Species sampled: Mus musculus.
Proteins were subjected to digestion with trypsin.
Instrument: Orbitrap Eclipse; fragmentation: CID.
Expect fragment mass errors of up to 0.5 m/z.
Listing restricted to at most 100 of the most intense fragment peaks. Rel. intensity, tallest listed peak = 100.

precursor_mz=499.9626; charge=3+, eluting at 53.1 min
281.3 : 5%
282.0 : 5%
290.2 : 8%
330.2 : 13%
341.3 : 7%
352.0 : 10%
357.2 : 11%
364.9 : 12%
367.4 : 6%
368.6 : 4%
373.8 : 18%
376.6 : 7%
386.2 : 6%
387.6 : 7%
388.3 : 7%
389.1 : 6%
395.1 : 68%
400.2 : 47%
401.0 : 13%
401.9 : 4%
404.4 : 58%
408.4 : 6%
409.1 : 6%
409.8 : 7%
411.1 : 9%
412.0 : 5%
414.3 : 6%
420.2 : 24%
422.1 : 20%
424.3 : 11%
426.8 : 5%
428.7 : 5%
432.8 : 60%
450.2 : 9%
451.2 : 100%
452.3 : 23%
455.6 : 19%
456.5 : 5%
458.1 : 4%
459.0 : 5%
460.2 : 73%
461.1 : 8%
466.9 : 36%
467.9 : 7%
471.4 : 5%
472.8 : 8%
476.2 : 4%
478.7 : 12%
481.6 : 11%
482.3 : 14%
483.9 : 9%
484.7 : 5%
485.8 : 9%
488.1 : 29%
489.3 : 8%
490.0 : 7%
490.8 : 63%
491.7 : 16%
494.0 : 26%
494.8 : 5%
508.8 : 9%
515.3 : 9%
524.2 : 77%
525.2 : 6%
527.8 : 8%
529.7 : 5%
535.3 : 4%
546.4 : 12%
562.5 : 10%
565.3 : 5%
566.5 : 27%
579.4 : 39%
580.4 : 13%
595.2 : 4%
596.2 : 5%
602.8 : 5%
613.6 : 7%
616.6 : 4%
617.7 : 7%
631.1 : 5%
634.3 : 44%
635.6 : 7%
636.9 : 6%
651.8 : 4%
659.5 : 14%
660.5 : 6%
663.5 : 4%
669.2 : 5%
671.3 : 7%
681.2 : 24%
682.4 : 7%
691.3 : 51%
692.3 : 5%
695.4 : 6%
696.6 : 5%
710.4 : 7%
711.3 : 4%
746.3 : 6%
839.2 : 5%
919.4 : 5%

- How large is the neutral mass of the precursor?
  The value is 1496.866 Da, the product of (m/z − 1.00728) and 3.

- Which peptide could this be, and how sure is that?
  (tmtpro)-QILSADDK(tmtpro) - 99%

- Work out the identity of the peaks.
  y1 = 451.2; y2 = 566.5; y3 = 681.2; y5 2+ = 420.2; b2 = 546.4; b3 = 659.5; b4 2+ = 373.8; b6 2+ = 466.9; b7 2+ = 524.2; b4-H2O 2+ = 364.9; b5-H2O 2+ = 400.2; b7-H2O 2+ = 515.3; prec-H2O 3+ = 494.0; y1 iso1 = 452.3; b3 iso1 = 660.5

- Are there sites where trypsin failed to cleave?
  The peptide contains none.

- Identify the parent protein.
  Serine-threonine kinase receptor-associated protein (Strap, Q9Z1Z2), residues 157 to 164.

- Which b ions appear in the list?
  b2, b3, b4, b6 and b7.

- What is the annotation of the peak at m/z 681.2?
  m/z 681.2: y3, the last 3 residues (DDK), charge 1+.